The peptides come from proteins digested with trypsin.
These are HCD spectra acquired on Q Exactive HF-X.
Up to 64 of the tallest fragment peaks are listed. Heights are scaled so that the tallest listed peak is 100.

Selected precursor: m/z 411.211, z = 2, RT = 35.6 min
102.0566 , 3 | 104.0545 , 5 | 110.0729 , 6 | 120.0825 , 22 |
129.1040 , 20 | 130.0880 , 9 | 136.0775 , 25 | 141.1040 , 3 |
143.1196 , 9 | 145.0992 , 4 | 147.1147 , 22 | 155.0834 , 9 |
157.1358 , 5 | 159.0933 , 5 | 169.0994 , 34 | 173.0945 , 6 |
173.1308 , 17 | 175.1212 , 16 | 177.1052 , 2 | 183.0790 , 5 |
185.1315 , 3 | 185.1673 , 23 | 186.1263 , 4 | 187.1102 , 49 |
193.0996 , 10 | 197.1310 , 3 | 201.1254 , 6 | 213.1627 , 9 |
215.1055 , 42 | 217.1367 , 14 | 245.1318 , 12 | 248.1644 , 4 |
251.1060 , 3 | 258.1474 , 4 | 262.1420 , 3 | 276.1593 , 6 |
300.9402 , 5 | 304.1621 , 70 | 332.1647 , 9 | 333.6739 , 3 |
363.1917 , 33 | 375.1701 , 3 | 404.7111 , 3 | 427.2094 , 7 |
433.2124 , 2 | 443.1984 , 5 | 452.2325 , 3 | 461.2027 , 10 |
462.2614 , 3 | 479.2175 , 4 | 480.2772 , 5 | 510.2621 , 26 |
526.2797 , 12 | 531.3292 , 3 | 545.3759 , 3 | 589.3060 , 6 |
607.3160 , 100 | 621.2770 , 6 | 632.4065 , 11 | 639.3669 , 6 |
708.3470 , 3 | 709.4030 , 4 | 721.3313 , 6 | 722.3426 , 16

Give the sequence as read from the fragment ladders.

From precursor m/z 411.211 and charge 2+, the neutral mass comes to 820.407 Da.

y series, read from the C-terminus, beginning at water plus a proton (19.018):
y1 147.1147: +128.0969 = K
y2 276.1593: +129.0446 = E
y3 363.1917: +87.0324 = S
y4 510.2621: +147.0704 = F
y5 607.3160: +97.0539 = P
y6 722.3426: +115.0266 = D
MH+ minus the last y ion: 99.07 = V

The matched sequence, VDPFSEK, has a theoretical mass of 820.397 Da.

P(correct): 99%
Assigned peaks:
102.0566: immonium E
120.0825: immonium F
129.1040: y1-H2O
130.0880: y1-NH3
147.1147: y1
187.1102: a2
215.1055: b2
217.1367: internal PF-CO
245.1318: internal PF
258.1474: y2-H2O
276.1593: y2
304.1621: y5^2
332.1647: internal PFS
363.1917: y3
510.2621: y4
589.3060: y5-H2O
607.3160: y5
722.3426: y6